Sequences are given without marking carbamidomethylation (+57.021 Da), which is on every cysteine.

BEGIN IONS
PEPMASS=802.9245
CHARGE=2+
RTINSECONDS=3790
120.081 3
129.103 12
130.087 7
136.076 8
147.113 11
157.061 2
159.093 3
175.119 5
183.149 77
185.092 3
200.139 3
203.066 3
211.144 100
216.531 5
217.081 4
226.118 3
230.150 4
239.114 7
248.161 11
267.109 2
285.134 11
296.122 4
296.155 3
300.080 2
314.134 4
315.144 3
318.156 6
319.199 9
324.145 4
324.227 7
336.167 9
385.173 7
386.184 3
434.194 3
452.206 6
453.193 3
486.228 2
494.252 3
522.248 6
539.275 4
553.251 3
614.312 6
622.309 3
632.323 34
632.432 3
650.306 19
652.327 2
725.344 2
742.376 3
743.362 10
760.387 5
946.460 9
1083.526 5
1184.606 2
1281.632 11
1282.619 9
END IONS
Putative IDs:
1. PLIPTHWQPSEATK 99%
Formula: C74H113N19O21
Bonds covered: 9 of 13
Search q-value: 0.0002
Organism: Proteus mirabilis
Precursor neutral mass: 1603.834 Da
What each peak is: [(129.103, "y1-H2O"), (130.087, "y1-NH3"), (147.113, "y1"), (159.093, "Imm-W"), (183.149, "a2"), (185.092, "PS internal"), (211.144, "b2"), (217.081, "SE internal"), (226.118, "QP internal"), (230.150, "y2-H2O"), (239.114, "TH internal"), (248.161, "y2"), (296.122, "PSE-H2O internal"), (314.134, "PSE internal"), (315.144, "WQ internal"), (318.156, "PTH-H2O internal"), (319.199, "y3"), (324.145, "HW internal"), (324.227, "b3"), (336.167, "PTH internal"), (385.173, "PSEA internal"), (452.206, "HWQ internal"), (522.248, "PTHW internal"), (553.251, "THWQ internal"), (614.312, "y6-H2O"), (632.323, "y6"), (650.306, "PTHWQ internal"), (742.376, "y7-H2O"), (743.362, "y7-NH3"), (760.387, "y7"), (946.460, "y8"), (1083.526, "y9"), (1281.632, "y11")]

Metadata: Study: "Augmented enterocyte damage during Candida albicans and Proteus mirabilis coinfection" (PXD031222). The study covers Candida albicans and Proteus mirabilis HI4320. Sample conditions: strain: HI4320; medium: KBM cell culture medium; treatment: none (unconditioned medium); time: 5 h. The enzyme used for digestion was trypsin. Instrument of acquisition: Q Exactive HF.